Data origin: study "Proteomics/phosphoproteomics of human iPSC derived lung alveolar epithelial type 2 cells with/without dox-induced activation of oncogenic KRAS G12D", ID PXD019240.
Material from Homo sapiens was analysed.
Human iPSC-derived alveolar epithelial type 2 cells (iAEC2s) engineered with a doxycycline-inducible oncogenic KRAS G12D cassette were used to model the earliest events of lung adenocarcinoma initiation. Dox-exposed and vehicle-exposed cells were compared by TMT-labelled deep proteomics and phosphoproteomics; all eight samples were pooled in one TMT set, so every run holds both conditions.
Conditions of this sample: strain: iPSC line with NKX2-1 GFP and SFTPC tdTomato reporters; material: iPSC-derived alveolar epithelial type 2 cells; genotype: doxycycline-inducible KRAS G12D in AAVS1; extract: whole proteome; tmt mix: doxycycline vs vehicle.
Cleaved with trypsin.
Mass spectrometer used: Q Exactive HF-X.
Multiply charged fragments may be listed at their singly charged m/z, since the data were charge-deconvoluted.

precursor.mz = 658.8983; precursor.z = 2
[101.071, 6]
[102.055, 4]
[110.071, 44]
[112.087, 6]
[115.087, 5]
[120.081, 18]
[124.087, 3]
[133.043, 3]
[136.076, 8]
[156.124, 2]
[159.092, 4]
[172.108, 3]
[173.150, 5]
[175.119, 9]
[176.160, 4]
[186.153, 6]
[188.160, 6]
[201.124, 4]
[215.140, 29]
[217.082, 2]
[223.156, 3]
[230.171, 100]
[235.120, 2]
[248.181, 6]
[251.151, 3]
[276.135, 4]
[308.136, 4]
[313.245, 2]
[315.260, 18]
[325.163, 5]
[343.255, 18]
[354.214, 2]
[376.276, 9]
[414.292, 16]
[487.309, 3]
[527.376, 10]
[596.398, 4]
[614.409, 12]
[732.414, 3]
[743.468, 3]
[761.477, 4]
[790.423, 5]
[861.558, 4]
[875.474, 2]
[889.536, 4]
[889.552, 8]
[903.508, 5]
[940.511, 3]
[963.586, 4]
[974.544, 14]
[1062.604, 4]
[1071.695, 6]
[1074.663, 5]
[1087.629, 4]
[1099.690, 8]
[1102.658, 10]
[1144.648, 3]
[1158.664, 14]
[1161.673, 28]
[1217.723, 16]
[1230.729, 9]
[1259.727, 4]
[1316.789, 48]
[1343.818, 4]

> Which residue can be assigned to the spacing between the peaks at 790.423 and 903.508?
The match is leucine or isoleucine (L/I): gap 113.085, residue mass 113.084.

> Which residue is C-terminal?
Valine, symbol V.

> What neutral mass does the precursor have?
Neutral mass: 1315.782 Da; formula: (m/z − 1.00728) × 2.

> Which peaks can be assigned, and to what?
215.14 [y2], 790.42 [y7], 903.51 [y8], 974.54 [y9], 343.26 [b1], 414.29 [b2], 527.38 [b3], 614.41 [b4], 761.48 [b5], 889.54 [b6], 1102.66 [b8], 354.21 [y3-NH3], 596.40 [b4-H2O], 743.47 [b5-H2O], 315.26 [a1], 1074.66 [a8], 1316.79 [prec], 101.07 [imm. Q], 112.09 [imm. R-NH3], 120.08 [imm. F], 230.17 [cleaved tag]

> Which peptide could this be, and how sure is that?
(tmt)-IALSFQGRPV (near certain)